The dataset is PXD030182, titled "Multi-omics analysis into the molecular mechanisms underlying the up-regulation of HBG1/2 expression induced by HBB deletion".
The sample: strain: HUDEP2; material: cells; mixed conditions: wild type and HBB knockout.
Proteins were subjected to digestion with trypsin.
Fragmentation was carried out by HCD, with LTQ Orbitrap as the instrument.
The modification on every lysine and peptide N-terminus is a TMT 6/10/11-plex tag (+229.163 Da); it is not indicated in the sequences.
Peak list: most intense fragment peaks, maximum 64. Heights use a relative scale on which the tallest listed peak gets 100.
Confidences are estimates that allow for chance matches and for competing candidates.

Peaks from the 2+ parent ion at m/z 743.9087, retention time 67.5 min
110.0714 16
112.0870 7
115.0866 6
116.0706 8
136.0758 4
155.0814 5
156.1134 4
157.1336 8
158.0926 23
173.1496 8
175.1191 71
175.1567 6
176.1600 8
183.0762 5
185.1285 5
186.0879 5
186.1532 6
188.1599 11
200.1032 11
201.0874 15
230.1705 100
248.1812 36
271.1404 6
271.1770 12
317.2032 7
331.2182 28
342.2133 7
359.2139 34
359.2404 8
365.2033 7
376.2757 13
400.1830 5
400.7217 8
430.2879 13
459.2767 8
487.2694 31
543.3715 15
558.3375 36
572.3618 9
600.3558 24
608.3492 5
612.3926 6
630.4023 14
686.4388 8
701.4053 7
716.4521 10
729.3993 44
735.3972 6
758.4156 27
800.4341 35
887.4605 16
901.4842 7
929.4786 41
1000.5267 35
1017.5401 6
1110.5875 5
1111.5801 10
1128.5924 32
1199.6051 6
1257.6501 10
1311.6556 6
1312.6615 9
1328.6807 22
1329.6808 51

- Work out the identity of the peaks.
  175.1191 y1 +R, 359.2404 y3 +AL, 558.3375 y5 +AQ, 758.4156 y7 +AE, 887.4605 y8 +E, 359.2139 b1 +E, 487.2694 b2 +Q, 600.3558 b3 +L, 729.3993 b4 +E, 800.4341 b5 +A, 929.4786 b6 +E, 1000.5267 b7 +A, 1199.6051 b9 +QA, 158.0926 y1-NH3, 271.1770 y2-NH3, 342.2133 y3-NH3, 1110.5875 y10-H2O, 1111.5801 y10-NH3, 331.2182 a1, 459.2767 a2, 572.3618 a3, 701.4053 a4, 901.4842 a6, 735.3972 p-NH3^2, 157.1336 internal AL-CO, 183.0762 internal EA-H2O, 185.1285 internal AL, 200.1032 internal AQ, 201.0874 internal EA, 271.1404 internal AQA, 400.1830 internal AEAQ, 112.0870 imm(R-NH3), 230.1705 intact tag

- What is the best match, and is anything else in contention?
  EQLEAEAQALR (prob. 99%)

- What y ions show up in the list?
  y1, y3, y5, y7 and y8.